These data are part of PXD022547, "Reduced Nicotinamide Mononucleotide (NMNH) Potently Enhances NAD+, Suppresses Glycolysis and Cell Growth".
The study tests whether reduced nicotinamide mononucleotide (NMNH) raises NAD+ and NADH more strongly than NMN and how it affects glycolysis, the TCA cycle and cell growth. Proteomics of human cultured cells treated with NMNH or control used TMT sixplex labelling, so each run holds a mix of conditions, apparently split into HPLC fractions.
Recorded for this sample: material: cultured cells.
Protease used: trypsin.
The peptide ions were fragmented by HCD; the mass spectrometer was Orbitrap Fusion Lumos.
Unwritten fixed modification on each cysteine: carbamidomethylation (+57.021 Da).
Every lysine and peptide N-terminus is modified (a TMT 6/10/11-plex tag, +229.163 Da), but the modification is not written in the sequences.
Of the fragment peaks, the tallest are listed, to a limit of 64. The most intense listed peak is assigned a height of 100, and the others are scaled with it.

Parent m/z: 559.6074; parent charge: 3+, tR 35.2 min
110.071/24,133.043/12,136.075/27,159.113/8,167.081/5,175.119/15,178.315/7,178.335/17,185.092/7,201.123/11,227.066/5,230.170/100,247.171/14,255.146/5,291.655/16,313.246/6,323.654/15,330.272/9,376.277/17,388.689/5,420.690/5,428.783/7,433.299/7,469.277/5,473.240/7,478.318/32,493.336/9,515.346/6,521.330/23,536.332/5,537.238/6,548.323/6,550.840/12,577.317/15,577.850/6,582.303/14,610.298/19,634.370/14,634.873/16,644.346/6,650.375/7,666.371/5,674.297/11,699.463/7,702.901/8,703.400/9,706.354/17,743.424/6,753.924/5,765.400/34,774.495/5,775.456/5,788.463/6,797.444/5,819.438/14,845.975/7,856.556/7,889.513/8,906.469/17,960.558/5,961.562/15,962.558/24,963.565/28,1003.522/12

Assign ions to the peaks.
175.119 is y1; 706.354 is y6; 819.438 is y7; 906.469 is y8; 1003.522 is y9; 537.238 is b2; 674.297 is b3; 255.146 is y2-NH3; 473.240 is b2-CH4SO; 610.298 is b3-CH4SO; 420.690 is b5-H2O^2; 110.071 is immonium H; 133.043 is immonium C(cam); 230.170 is tag ion

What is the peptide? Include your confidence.
M(+15.99)CHPSIEGFTPR
Confidence: 0.99